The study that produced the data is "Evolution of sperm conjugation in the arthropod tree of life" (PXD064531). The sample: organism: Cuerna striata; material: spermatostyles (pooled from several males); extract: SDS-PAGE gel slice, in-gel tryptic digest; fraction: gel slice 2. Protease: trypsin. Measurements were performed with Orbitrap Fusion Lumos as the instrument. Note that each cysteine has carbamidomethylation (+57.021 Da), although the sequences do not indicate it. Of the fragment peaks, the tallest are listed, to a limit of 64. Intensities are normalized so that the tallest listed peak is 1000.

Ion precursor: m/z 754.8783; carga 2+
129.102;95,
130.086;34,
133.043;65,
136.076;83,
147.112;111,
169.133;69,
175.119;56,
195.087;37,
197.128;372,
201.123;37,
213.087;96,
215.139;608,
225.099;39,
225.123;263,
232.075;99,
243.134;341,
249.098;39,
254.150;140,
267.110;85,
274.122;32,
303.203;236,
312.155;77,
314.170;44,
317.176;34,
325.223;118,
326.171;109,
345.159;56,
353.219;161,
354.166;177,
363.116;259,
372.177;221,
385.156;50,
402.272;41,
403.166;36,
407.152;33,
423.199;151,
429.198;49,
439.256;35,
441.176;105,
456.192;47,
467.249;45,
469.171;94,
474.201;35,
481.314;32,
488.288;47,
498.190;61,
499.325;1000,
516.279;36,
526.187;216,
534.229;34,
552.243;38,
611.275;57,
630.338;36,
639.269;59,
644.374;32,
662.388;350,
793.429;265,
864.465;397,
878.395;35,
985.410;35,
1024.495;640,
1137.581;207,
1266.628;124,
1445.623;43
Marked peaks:
y1-H2O	129.10
y1-NH3	130.09
Imm-C(cam)	133.04
Imm-Y	136.08
y1	147.11
internal PV-CO	169.13
internal PV	197.13
a2	215.14
b2-H2O	225.12
internal CA	232.08
b2	243.13
internal PVG	254.15
internal IC	274.12
y3	303.20
internal ICA	345.16
internal PVGV	353.22
b3-H2O	354.17
internal CAM	363.12
b3	372.18
internal EIC-H2O	385.16
y4	402.27
internal EIC	403.17
b4-H2O	467.25
internal EICA	474.20
y5	499.33
y6	662.39
y7	793.43
y8	864.47
y9	1024.50
y10	1137.58
y11	1266.63
Putative IDs: {"ELEICAMYPVGVK": 0.99}
Mods: only the fixed ones; Chemical formula: C67H109N15O20S2; Precursor mass error: +0.4 ppm; Matched intensity: 76%; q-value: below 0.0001; Source protein: Peptidase S1 domain-containing protein (g.1350, A0A1B6G4D0); Location: 95-107; Order not fixed by the main ion series: E1-L2, G11-V12